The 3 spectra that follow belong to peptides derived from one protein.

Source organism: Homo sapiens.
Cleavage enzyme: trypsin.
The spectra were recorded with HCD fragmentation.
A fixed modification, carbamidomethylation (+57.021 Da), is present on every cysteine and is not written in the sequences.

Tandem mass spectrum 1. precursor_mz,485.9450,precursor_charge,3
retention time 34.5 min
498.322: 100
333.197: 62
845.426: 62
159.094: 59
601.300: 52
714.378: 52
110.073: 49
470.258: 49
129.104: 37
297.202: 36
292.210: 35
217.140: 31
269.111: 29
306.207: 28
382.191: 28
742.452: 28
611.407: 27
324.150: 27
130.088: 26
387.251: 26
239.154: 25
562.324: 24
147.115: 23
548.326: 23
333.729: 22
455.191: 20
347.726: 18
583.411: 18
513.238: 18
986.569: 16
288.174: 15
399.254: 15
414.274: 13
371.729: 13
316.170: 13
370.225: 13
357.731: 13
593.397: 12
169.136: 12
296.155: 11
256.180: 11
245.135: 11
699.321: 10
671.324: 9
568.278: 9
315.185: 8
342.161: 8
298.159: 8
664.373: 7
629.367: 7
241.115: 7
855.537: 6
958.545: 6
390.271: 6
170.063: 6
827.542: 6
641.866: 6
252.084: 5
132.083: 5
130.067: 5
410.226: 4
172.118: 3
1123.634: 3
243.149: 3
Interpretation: VRNKLMIMHWK
ID confidence: secure, 99%
Peaks accounted for:
498.322: 100 (b4)
333.197: 62 (y2)
845.426: 62 (y6)
159.094: 59 (W immonium)
601.300: 52 (y4)
714.378: 52 (?)
110.073: 49 (H immonium)
470.258: 49 (y3)
129.104: 37 (y1-H2O)
297.202: 36 (b5-H2O(2+))
292.210: 35 (?)
217.140: 31 (internal-LM-CO)
269.111: 29 (internal-MH)
306.207: 28 (b5(2+))
382.191: 28 (?)
742.452: 28 (b6)
611.407: 27 (b5)
324.150: 27 (internal-HW)
130.088: 26 (y1-NH3)
387.251: 26 (?)
239.154: 25 (b2-NH3)
562.324: 24 (b9(2+))
147.115: 23 (y1)
548.326: 23 (?)
333.729: 22 (?)
455.191: 20 (internal-MHW)
347.726: 18 (?)
583.411: 18 (a5)
513.238: 18 (internal-MIMH)
986.569: 16 (b8)
288.174: 15 (?)
399.254: 15 (internal-RNK)
414.274: 13 (?)
371.729: 13 (b6(2+))
316.170: 13 (y2-NH3)
370.225: 13 (b3)
357.731: 13 (?)
593.397: 12 (b5-H2O)
169.136: 12 (?)
296.155: 11 (internal-HW-CO)
256.180: 11 (b2)
245.135: 11 (internal-LM)
699.321: 10 (?)
671.324: 9 (?)
568.278: 9 (internal-IMHW)
315.185: 8 (y2-H2O)
342.161: 8 (?)
298.159: 8 (?)
664.373: 7 (?)
629.367: 7 (?)
241.115: 7 (internal-MH-CO)
855.537: 6 (b7)
958.545: 6 (?)
390.271: 6 (?)
170.063: 6 (?)
827.542: 6 (a7)
641.866: 6 (?)
252.084: 5 (?)
132.083: 5 (?)
130.067: 5 (?)
410.226: 4 (?)
172.118: 3 (?)
1123.634: 3 (b9)
243.149: 3 (internal-NK)

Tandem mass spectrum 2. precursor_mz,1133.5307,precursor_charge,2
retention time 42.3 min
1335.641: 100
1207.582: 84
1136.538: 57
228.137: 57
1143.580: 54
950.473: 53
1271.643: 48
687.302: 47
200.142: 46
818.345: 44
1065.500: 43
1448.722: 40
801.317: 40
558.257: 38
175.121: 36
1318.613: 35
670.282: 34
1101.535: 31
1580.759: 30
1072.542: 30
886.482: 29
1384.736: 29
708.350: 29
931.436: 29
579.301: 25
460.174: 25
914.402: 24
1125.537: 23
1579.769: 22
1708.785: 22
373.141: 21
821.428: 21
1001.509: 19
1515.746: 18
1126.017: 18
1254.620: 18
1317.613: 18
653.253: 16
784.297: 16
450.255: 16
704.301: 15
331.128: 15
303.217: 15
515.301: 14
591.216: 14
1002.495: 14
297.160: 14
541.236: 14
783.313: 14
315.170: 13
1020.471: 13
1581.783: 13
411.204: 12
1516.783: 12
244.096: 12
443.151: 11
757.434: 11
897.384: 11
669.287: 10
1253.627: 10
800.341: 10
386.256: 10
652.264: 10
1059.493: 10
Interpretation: NLSNEEMIQAADELEEM[Oxidation]KR
ID confidence: secure, 99%
Peaks accounted for:
1335.641: 100 (y11)
1207.582: 84 (y10)
1136.538: 57 (y9)
228.137: 57 (b2)
1143.580: 54 (y10-CH4SO)
950.473: 53 (y7)
1271.643: 48 (y11-CH4SO)
687.302: 47 (b6)
200.142: 46 (a2)
818.345: 44 (b7)
1065.500: 43 (y8)
1448.722: 40 (y12)
801.317: 40 (b7-NH3)
558.257: 38 (b5)
175.121: 36 (y1)
1318.613: 35 (y11-NH3)
670.282: 34 (b6-NH3)
1101.535: 31 (precursor-CH4SO(2+))
1580.759: 30 (y13 iso1)
1072.542: 30 (y9-CH4SO)
886.482: 29 (?)
1384.736: 29 (?)
708.350: 29 (y5)
931.436: 29 (b8)
579.301: 25 (y4)
460.174: 25 (internal-SNEE)
914.402: 24 (b8-NH3)
1125.537: 23 (?)
1579.769: 22 (y13)
1708.785: 22 (?)
373.141: 21 (internal-NEE)
821.428: 21 (y6)
1001.509: 19 (?)
1515.746: 18 (?)
1126.017: 18 (?)
1254.620: 18 (?)
1317.613: 18 (y11-H2O)
653.253: 16 (?)
784.297: 16 (?)
450.255: 16 (y3)
704.301: 15 (?)
331.128: 15 (internal-SNE)
303.217: 15 (y2)
515.301: 14 (y4-CH4SO)
591.216: 14 (?)
1002.495: 14 (?)
297.160: 14 (b3-H2O)
541.236: 14 (b5-NH3)
783.313: 14 (?)
315.170: 13 (b3)
1020.471: 13 (?)
1581.783: 13 (?)
411.204: 12 (b4-H2O)
1516.783: 12 (?)
244.096: 12 (internal-NE)
443.151: 11 (?)
757.434: 11 (y6-CH4SO)
897.384: 11 (?)
669.287: 10 (b6-H2O)
1253.627: 10 (?)
800.341: 10 (b7-H2O)
386.256: 10 (y3-CH4SO)
652.264: 10 (?)
1059.493: 10 (b9)

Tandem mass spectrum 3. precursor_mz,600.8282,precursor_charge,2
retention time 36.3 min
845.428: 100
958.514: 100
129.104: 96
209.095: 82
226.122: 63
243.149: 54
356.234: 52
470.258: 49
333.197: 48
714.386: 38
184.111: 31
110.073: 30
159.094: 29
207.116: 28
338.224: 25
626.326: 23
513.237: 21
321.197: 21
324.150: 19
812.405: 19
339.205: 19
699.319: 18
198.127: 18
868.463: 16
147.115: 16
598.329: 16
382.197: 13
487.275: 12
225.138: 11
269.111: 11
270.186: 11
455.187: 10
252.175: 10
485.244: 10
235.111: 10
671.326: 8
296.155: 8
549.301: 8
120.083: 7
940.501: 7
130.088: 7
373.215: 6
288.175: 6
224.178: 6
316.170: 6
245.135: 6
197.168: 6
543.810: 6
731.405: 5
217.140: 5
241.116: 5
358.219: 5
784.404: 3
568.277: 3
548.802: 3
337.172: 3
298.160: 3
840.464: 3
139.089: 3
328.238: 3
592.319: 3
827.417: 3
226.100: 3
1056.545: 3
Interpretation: NKLMIMHWK
ID confidence: secure, 99%
Peaks accounted for:
845.428: 100 (y6)
958.514: 100 (y7)
129.104: 96 (y1-H2O)
209.095: 82 (?)
226.122: 63 (b2-NH3)
243.149: 54 (b2)
356.234: 52 (b3)
470.258: 49 (y3)
333.197: 48 (y2)
714.386: 38 (y5)
184.111: 31 (?)
110.073: 30 (H immonium)
159.094: 29 (W immonium)
207.116: 28 (?)
338.224: 25 (b3-H2O)
626.326: 23 (?)
513.237: 21 (internal-MIMH)
321.197: 21 (?)
324.150: 19 (internal-HW)
812.405: 19 (?)
339.205: 19 (b3-NH3)
699.319: 18 (?)
198.127: 18 (?)
868.463: 16 (b7)
147.115: 16 (y1)
598.329: 16 (?)
382.197: 13 (internal-IMH)
487.275: 12 (b4)
225.138: 11 (b2-H2O)
269.111: 11 (internal-MH)
270.186: 11 (?)
455.187: 10 (?)
252.175: 10 (?)
485.244: 10 (?)
235.111: 10 (?)
671.326: 8 (?)
296.155: 8 (internal-HW-CO)
549.301: 8 (?)
120.083: 7 (?)
940.501: 7 (?)
130.088: 7 (y1-NH3)
373.215: 6 (?)
288.175: 6 (?)
224.178: 6 (?)
316.170: 6 (y2-NH3)
245.135: 6 (internal-LM)
197.168: 6 (?)
543.810: 6 (y8(2+))
731.405: 5 (b6)
217.140: 5 (internal-LM-CO)
241.116: 5 (internal-MH-CO)
358.219: 5 (internal-LMI)
784.404: 3 (?)
568.277: 3 (internal-IMHW)
548.802: 3 (?)
337.172: 3 (?)
298.160: 3 (?)
840.464: 3 (a7)
139.089: 3 (?)
328.238: 3 (a3)
592.319: 3 (precursor-NH3(2+))
827.417: 3 (?)
226.100: 3 (?)
1056.545: 3 (?)

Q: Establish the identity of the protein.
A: Transcription elongation factor A protein-like 1 (TCEAL1, Q15170).

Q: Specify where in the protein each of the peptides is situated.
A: NLSNEEMIQAADELEEMKR (121-139), VRNKLMIMHWK (140-150), NKLMIMHWK (142-150).

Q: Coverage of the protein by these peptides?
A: 30/159 residues (19%).